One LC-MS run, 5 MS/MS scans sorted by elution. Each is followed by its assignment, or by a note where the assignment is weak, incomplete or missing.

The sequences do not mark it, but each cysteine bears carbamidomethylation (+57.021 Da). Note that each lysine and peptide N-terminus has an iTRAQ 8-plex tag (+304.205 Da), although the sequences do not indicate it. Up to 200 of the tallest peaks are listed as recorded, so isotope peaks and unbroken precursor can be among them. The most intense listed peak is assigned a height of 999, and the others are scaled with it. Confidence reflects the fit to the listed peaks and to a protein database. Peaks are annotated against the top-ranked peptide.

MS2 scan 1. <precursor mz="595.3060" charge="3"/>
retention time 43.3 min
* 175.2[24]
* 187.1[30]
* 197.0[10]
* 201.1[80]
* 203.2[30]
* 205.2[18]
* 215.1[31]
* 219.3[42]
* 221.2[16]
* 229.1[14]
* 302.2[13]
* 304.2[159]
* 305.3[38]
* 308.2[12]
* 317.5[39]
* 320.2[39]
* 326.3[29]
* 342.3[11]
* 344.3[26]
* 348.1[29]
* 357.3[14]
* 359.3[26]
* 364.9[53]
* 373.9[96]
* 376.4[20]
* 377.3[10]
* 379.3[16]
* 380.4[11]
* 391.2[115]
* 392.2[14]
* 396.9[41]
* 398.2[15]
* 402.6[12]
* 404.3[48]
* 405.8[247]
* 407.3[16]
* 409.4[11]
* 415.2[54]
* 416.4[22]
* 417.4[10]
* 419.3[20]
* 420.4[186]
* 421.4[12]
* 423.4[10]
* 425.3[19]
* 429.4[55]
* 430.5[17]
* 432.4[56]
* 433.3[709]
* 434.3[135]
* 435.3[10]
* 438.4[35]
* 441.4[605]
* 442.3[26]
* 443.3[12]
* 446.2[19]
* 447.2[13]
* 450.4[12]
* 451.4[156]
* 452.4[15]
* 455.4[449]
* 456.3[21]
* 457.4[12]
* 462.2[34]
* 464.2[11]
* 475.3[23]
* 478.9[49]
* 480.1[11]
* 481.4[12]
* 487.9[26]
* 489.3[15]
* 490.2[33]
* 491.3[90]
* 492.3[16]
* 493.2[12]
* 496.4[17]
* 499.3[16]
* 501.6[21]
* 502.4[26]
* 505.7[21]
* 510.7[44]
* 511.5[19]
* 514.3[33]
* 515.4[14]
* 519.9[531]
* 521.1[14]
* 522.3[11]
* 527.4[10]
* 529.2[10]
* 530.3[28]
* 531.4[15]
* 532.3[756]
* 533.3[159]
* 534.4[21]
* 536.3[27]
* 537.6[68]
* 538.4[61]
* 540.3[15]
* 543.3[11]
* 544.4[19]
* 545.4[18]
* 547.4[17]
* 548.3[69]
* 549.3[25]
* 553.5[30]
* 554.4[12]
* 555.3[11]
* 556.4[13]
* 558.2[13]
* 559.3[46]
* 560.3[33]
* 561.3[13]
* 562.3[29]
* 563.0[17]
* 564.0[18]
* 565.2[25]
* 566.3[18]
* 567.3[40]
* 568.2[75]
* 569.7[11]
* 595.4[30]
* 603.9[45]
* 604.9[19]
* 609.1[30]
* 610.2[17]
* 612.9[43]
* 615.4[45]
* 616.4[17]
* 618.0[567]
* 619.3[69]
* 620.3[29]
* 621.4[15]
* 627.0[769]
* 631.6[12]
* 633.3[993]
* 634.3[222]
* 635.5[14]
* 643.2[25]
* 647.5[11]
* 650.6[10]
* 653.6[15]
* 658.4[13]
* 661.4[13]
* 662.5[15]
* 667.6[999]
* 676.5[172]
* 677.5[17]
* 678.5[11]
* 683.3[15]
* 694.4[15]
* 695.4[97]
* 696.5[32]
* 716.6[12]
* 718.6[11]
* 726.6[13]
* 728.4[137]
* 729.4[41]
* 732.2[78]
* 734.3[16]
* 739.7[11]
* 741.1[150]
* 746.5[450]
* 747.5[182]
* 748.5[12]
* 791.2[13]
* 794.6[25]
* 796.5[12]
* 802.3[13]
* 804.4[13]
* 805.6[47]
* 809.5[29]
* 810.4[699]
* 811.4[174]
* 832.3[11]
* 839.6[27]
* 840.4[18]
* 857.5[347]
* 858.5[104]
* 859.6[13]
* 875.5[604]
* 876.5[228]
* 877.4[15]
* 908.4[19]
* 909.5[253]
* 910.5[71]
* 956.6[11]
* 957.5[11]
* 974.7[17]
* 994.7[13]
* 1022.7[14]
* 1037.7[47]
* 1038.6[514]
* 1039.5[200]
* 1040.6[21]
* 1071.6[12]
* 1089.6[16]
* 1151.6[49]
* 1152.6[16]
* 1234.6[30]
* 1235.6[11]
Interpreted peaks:
mz,ion
175.2,y1 +R
304.2,y2 +E
433.3,y3 +E
532.3,y4 +V
633.3,y5 +T
746.5,y6 +L
373.9,y6^2
875.5,y7 +E
438.4,y7^2
487.9,y8^2 +V
404.3,b1 +V
475.3,b2 +A
695.4,b4 +GM(diox)
810.4,b5 +D
405.8,b5^2
909.5,b6 +V
455.4,b6^2
1038.6,b7 +E
519.9,b7^2
1151.6,b8 +L
676.5,b10^2 +TV
741.1,b11^2 +E
415.2,y3-18
615.4,y5-18
728.4,y6-18
667.6,b10-18^2
376.4,a1
618.0,b9-18^2 or y10-18^2
627.0,y10^2 or b9^2
416.4,y3-18 iso1
434.3,y3 iso1
533.3,y4 iso1
616.4,y5-18 iso1
634.3,y5 iso1
696.5,b4 iso1
747.5,y6 iso1
811.4,b5 iso1
876.5,y7 iso1
910.5,b6 iso1
1039.5,b7 iso1
1152.6,b8 iso1
Proposed sequence: VAGM(diox)DVELTVEER - low, 55%
Precursor neutral mass: 1782.896 Da

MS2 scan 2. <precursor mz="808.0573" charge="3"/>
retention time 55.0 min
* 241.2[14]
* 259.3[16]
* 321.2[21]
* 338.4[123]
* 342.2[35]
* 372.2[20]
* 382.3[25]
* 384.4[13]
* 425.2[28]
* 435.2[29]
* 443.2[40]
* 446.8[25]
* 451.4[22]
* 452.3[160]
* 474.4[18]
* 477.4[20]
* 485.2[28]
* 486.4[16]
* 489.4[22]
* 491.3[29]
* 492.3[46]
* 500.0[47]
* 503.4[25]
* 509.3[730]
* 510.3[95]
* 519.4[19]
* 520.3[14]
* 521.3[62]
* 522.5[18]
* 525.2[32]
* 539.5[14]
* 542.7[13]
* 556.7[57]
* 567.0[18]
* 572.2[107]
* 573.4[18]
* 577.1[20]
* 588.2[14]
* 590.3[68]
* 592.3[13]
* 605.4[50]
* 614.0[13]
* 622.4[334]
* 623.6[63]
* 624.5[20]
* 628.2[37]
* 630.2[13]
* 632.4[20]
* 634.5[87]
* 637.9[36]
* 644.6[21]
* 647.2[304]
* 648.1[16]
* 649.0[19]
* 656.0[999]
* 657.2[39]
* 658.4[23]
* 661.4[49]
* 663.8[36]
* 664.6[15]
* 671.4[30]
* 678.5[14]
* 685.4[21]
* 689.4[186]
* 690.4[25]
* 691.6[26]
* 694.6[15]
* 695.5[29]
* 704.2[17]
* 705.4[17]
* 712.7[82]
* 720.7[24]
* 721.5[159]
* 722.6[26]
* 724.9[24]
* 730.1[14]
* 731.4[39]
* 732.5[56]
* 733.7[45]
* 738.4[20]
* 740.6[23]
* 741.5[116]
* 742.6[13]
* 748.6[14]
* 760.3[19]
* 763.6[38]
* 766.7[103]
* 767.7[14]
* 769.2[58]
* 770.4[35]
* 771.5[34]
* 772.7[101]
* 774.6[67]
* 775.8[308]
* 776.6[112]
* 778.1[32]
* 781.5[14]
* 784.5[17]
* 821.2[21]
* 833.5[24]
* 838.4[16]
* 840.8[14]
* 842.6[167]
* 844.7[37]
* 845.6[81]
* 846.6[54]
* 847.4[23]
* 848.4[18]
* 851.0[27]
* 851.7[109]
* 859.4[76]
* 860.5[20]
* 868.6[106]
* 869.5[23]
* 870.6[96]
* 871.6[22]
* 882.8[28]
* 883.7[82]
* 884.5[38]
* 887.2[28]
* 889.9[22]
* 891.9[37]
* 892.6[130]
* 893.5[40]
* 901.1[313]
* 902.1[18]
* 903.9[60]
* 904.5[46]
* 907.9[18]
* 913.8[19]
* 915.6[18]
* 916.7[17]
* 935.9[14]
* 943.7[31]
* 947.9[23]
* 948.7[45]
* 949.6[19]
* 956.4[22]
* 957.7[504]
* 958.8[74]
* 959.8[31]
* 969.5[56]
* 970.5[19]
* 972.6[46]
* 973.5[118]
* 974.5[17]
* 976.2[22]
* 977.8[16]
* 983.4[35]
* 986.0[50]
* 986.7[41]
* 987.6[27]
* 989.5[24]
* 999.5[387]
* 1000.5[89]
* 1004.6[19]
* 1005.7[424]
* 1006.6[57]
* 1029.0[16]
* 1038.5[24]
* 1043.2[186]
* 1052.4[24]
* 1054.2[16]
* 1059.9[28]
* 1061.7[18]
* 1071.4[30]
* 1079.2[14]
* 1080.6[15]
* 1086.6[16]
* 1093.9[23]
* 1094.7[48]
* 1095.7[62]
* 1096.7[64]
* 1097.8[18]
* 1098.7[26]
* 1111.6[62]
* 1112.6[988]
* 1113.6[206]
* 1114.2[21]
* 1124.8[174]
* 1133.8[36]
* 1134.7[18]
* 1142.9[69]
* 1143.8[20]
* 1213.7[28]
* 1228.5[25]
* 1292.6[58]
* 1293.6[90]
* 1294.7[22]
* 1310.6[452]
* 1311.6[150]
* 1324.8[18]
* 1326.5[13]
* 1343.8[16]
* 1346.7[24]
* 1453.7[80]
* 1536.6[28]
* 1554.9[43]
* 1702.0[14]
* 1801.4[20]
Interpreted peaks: none
Proposed sequence: none found
Precursor neutral mass: 2421.150 Da

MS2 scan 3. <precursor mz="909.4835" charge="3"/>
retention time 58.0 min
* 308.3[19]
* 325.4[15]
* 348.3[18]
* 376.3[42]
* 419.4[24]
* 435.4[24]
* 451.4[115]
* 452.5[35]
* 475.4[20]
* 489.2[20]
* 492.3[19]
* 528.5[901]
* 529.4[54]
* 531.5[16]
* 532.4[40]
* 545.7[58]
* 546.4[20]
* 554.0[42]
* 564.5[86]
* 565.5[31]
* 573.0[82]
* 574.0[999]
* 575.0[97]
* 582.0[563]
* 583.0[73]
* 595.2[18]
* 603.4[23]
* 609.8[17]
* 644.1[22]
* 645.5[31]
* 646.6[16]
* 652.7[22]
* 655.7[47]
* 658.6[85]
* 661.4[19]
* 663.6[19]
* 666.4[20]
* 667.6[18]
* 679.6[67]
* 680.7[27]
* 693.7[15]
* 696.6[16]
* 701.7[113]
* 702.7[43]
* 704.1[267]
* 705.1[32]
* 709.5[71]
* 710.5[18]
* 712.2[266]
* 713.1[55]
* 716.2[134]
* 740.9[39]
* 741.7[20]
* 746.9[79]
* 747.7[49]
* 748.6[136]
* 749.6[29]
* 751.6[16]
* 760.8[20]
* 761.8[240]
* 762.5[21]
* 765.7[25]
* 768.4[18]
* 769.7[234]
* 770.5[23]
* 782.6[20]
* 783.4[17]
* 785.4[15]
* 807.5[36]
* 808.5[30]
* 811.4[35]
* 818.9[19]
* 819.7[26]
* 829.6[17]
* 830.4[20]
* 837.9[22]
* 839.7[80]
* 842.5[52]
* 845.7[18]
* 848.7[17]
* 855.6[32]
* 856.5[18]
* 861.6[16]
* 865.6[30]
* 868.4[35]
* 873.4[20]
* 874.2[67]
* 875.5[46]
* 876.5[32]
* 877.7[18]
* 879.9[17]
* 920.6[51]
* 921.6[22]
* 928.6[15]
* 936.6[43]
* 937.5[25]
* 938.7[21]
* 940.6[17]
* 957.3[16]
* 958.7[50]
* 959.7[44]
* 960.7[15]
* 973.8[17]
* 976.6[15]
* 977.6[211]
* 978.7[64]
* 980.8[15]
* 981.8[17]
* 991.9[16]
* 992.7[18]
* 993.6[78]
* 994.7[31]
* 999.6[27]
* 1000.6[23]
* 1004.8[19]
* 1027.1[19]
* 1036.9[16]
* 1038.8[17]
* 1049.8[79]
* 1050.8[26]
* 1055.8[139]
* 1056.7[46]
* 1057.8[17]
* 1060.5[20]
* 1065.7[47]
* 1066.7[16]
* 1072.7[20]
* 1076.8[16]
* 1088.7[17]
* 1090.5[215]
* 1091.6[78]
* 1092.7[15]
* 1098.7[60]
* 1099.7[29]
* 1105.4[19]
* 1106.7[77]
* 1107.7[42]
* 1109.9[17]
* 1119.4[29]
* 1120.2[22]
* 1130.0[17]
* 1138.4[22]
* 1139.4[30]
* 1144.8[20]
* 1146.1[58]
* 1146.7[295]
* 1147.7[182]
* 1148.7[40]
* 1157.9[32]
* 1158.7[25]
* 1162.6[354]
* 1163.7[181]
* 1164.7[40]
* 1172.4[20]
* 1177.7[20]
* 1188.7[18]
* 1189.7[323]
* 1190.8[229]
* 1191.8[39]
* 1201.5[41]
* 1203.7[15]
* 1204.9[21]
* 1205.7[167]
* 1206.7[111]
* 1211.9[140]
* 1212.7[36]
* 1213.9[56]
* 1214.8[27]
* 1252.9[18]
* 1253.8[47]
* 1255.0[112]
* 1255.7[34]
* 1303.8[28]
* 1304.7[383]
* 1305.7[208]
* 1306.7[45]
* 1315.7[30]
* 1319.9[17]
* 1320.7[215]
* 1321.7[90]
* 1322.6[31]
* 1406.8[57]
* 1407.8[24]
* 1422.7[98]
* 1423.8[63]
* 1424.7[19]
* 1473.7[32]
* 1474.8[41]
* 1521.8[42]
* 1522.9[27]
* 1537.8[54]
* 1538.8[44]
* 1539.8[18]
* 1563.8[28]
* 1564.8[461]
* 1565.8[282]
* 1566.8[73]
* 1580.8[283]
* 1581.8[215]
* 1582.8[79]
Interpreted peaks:
mz,ion
451.4,y1 +K
564.5,y2 +I
1065.7,y6
1162.6,y7 +P
582.0,y7^2
1422.7,y9 +PY
712.2,y9^2
1537.8,y10 +D
769.7,y10^2
875.5,y12^2 +IV
532.4,b2 +NL
807.5,b4 +CD
920.6,b5 +L
977.6,b6 +G
1090.5,b7 +I
1189.7,b8 +V
1304.7,b9 +D
701.7,b10^2 +P
1564.8,b11 +Y
452.5,y1 iso1
565.5,y2 iso1
921.6,b5 iso1
978.7,b6 iso1
1066.7,y6 iso1
1091.6,b7 iso1
1163.7,y7 iso1
1190.8,b8 iso1
1305.7,b9 iso1
1423.8,y9 iso1
1538.8,y10 iso1
1565.8,b11 iso1
Proposed sequence: NLCDLGIVDPYPP(ox)LCDIK - very low, 35%; or NLCDLGIVDPYP(ox)PLCDIK - very low, 20%; or NLCDLGIVDP(ox)YPPLCDIK - very low, 15%
The fragments leave the site open.
Precursor neutral mass: 2725.429 Da

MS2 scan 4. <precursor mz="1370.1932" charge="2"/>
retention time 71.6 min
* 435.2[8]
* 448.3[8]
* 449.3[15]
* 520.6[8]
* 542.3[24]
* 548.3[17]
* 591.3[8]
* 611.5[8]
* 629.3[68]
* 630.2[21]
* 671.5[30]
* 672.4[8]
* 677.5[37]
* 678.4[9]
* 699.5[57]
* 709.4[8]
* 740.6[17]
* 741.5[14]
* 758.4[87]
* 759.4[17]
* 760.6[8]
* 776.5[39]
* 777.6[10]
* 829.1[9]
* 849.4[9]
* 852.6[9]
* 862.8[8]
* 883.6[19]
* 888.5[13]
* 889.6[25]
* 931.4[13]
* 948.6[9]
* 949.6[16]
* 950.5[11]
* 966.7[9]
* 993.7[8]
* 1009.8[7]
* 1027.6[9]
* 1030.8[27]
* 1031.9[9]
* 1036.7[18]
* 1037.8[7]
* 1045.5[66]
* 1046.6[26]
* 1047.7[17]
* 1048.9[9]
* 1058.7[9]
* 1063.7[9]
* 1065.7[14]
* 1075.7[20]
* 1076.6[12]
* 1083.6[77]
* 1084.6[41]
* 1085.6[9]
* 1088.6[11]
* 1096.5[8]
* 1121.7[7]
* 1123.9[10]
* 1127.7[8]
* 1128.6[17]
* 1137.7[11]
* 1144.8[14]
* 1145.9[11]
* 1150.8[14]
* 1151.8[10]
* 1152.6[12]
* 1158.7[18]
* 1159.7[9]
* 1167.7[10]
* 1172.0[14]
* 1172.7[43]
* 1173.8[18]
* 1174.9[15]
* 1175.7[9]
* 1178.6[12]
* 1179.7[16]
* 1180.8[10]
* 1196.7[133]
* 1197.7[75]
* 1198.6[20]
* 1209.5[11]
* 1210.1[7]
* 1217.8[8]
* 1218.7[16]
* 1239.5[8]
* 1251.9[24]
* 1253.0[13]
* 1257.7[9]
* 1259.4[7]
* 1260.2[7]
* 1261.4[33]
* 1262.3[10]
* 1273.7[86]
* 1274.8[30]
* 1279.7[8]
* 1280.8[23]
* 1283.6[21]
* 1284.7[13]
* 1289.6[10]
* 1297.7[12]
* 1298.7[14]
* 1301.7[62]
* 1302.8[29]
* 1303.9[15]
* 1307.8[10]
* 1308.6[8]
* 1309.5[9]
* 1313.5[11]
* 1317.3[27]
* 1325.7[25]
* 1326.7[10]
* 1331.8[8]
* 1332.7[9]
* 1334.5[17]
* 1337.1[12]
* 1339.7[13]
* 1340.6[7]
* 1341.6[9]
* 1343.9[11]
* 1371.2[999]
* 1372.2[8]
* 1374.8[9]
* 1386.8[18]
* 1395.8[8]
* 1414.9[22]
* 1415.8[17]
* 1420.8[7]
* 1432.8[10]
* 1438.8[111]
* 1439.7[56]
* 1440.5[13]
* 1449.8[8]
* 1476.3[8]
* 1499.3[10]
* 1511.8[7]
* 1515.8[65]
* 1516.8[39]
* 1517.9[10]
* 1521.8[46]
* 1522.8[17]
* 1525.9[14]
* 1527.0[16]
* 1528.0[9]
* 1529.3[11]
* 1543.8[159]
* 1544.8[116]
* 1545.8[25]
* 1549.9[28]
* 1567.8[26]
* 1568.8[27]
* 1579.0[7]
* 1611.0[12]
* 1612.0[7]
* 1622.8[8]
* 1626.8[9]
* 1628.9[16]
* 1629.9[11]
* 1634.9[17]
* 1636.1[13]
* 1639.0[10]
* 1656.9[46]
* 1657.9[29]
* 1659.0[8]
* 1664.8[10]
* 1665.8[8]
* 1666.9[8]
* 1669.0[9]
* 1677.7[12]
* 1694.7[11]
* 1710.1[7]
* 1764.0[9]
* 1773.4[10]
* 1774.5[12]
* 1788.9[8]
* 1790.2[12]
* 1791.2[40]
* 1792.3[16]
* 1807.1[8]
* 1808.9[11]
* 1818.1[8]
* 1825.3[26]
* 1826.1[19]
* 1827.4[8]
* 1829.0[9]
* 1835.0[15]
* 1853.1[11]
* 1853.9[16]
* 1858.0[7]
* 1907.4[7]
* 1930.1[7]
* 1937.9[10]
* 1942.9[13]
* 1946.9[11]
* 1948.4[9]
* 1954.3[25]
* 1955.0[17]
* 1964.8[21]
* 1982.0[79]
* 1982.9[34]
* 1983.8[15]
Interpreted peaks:
mz,ion
629.3,y5
758.4,y6 +E
1083.6,y9 +PVE
1196.7,y10 +I
1325.7,y11 +E
1438.8,y12 +L
449.3,b2 +SG
548.3,b3 +V
677.5,b4 +E
776.5,b5 +V
889.6,b6 +L
1036.7,b7 +F
1150.8,b8 +N
1301.7,b9 +E(na)
1414.9,b10 +L
1543.8,b11 +E
1656.9,b12 +I
1853.1,b14 +PV
1982.0,b15 +E
448.3,y4-18
1178.6,y10-18
1420.8,y12-18
1946.9,y16-17
1525.9,b11-18
1835.0,b14-18
1273.7,a9
1386.8,a10
630.2,y5 iso1
678.4,b4 iso1
759.4,y6 iso1
777.6,b5 iso1
1037.8,b7 iso1
1084.6,y9 iso1
1151.8,b8 iso1
1197.7,y10 iso1
1302.8,b9 iso1
1326.7,y11 iso1
1415.8,b10 iso1
1439.7,y12 iso1
1527.0,b11-18 iso1
1544.8,b11 iso1
1657.9,b12 iso1
1982.9,b15 iso1
Proposed sequence: SGVEVLFNELEIPVEEYSFGR and a sodium ion in place of a proton (+21.982 Da), position not fixed by the fragments - high, 90%
Protein: Unconventional myosin-Ib (Myo1b, Q05096)
Precursor neutral mass: 2738.372 Da

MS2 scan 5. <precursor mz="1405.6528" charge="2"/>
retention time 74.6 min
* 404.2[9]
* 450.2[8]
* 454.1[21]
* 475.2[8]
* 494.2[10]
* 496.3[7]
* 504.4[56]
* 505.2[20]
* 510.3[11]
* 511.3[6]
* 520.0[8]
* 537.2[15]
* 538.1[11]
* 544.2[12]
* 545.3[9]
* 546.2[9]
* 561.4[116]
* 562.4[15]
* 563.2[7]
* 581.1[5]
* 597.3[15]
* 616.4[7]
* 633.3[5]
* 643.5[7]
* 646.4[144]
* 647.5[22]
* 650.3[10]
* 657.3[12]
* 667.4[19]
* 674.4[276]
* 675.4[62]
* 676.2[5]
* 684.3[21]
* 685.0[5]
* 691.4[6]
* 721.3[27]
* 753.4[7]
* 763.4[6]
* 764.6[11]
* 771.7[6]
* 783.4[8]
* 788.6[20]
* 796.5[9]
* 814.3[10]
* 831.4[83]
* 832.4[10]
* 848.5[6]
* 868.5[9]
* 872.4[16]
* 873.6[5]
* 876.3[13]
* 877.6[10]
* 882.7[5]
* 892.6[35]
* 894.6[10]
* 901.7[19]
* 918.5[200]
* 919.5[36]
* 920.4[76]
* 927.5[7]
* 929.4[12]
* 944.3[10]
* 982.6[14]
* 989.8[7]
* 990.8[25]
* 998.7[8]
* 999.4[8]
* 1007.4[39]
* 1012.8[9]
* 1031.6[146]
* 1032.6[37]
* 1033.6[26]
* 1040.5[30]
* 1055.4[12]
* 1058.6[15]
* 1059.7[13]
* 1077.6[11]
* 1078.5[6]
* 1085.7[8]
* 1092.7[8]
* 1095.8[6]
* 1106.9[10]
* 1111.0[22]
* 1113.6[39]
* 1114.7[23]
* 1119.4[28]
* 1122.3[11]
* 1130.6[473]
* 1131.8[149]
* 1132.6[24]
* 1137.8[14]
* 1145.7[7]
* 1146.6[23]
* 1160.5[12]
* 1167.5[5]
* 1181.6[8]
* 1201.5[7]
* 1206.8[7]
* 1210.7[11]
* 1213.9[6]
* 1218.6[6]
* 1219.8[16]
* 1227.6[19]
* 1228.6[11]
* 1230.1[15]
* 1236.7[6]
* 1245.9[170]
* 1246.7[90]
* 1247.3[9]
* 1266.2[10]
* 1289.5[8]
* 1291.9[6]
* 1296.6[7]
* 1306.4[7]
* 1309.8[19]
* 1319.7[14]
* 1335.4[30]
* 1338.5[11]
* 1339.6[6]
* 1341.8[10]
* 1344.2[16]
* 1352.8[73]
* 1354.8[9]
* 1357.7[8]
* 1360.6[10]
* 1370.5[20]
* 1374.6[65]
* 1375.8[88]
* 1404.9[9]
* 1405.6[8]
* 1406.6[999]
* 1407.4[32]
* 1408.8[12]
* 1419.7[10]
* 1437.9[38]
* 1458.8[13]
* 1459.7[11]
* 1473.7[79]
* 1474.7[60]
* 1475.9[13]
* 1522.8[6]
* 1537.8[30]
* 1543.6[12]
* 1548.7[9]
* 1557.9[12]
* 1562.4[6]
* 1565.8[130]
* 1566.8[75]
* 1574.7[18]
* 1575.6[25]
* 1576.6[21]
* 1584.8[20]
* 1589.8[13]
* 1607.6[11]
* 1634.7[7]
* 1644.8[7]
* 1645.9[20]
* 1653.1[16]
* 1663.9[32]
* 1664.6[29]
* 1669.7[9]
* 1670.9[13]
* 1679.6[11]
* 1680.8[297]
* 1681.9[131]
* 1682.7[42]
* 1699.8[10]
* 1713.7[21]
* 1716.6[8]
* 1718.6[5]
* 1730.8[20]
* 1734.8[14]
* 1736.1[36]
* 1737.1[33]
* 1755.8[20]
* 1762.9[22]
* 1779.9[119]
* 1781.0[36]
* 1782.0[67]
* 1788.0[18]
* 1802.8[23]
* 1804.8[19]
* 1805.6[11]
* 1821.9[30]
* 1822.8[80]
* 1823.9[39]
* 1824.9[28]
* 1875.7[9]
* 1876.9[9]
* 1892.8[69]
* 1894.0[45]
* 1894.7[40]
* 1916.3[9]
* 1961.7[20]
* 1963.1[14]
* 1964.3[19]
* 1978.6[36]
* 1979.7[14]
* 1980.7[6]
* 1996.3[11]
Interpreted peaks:
mz,ion
537.2,y4
684.3,y5 +F
831.4,y6 +F
918.5,y7 +S
1031.6,y8 +L
1130.6,y9 +V
1374.6,y11 +ED
1473.7,y12 +V
1574.7,y13 +T
1734.8,y14 +C
1821.9,y15 +S
504.4,b2 +AQ
561.4,b3 +G
674.4,b4 +L
1565.8,b11
1680.8,b12 +D
1779.9,b13 +V
1892.8,b14 +L
1113.6,y9-17
1227.6,y10-18
1804.8,y15-17
1058.6,b7-18
1319.7,b9-18
1419.7,b10-17
1762.9,b13-17
1963.1,b15-17
646.4,a4
1309.8,a9
1408.8,a10
1537.8,a11
505.2,b2 iso1
562.4,b3 iso1
675.4,b4 iso1
832.4,y6 iso1
919.5,y7 iso1
1032.6,y8 iso1
1114.7,y9-17 iso1
1131.8,y9 iso1
1474.7,y12 iso1
1566.8,b11 iso1
1681.9,b12 iso1
1781.0,b13 iso1
1805.6,y15-17 iso1
1894.0,b14 iso1
Proposed sequence: AQGLPW(diox)SCTVEDVLSFFSDCR - high, 85%
Molecular formula: C115[13C]7H184N31[15N]O40S2
Protein: G-rich sequence factor 1 (Grsf1, A0A8I6G4I5)
Precursor neutral mass: 2809.291 Da

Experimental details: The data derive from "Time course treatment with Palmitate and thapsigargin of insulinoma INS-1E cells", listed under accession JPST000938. Source species: Rattus rattus. Conditions of this sample: material: INS-1E insulinoma cells; strain: INS-1E. Peptides were produced with trypsin as the protease. Acquisition: CID on LTQ Orbitrap Velos. The fragment scans are low resolution (about ±0.5 m/z).